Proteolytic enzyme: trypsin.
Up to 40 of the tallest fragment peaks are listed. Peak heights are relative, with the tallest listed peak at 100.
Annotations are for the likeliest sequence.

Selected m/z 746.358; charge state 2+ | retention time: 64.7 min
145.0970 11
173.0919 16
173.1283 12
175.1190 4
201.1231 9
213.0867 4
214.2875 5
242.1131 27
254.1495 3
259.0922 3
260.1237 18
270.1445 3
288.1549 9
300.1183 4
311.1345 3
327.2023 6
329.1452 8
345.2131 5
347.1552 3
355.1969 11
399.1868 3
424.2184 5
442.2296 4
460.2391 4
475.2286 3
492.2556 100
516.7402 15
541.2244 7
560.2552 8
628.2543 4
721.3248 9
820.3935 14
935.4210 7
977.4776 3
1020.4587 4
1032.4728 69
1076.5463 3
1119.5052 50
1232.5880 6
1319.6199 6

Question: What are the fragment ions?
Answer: 175.1190 (y1), 492.2556 (y4), 721.3248 (y6), 820.3935 (y7), 935.4210 (y8), 1032.4728 (y9), 516.7402 (y9 2+), 1119.5052 (y10), 560.2552 (y10 2+), 1232.5880 (y11), 1319.6199 (y12), 173.0919 (b2), 260.1237 (b3), 460.2391 (b5), 475.2286 (y4-NH3), 242.1131 (b3-H2O), 355.1969 (b4-H2O), 442.2296 (b5-H2O), 145.0970 (a2), 173.1283 (internal-SI-CO), 201.1231 (internal-SI), 213.0867 (internal-PD), 270.1445 (internal-SIS-H2O), 288.1549 (internal-SIS), 300.1183 (internal-SPD), 329.1452 (internal-DVN), 399.1868 (internal-SPDV), 541.2244 (internal-PDVND)

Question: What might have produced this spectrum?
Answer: TASISPDVNDPGYR
Chance of being right: 99%